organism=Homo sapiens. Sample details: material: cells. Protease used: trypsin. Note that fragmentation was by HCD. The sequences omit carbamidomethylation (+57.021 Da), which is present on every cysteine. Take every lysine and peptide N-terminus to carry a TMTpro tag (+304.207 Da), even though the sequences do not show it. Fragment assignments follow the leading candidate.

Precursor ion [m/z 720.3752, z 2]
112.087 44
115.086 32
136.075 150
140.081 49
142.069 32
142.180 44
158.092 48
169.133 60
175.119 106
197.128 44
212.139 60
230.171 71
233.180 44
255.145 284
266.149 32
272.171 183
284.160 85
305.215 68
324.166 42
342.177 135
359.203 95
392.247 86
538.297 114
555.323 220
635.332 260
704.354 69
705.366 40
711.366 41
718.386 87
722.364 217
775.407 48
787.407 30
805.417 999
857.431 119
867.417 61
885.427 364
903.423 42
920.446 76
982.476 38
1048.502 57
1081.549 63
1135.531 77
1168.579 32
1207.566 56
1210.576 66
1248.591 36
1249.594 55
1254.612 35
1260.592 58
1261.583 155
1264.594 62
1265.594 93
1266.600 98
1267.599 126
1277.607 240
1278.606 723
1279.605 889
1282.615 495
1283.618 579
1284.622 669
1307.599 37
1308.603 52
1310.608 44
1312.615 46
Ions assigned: {"112.087": "imm. R-17", "136.075": "imm. Y", "158.092": "y1-17", "169.133": "internal PV-28", "175.119": "y1", "197.128": "internal PV", "255.145": "y2-17", "266.149": "internal PVS-18", "272.171": "y2", "284.160": "internal PVS", "305.215": "tag ion", "342.177": "y3-17", "359.203": "y3", "392.247": "b1", "538.297": "y5-17", "555.323": "y5", "635.332": "b3", "704.354": "b4-18", "711.366": "precursor-18(2+)", "718.386": "y6", "722.364": "b4", "787.407": "y7-18", "805.417": "y7", "857.431": "a5", "867.417": "b5-18", "885.427": "b5", "903.423": "y8-17", "920.446": "y8", "982.476": "b6", "1048.502": "y9", "1081.549": "b7", "1168.579": "b8"}
Top hit: SQDSYPVSPR, confident
Modifications: only the fixed ones; Monoisotopic mass: 1438.7377 Da; Precursor mass error: -1.3 ppm; Share of listed intensity explained: 46%; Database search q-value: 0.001; Protein: Ran-binding protein 9 (RANBP9, Q96S59); Protein positions: 470-479; Organism: Homo sapiens; Neutral mass: 1438.736 Da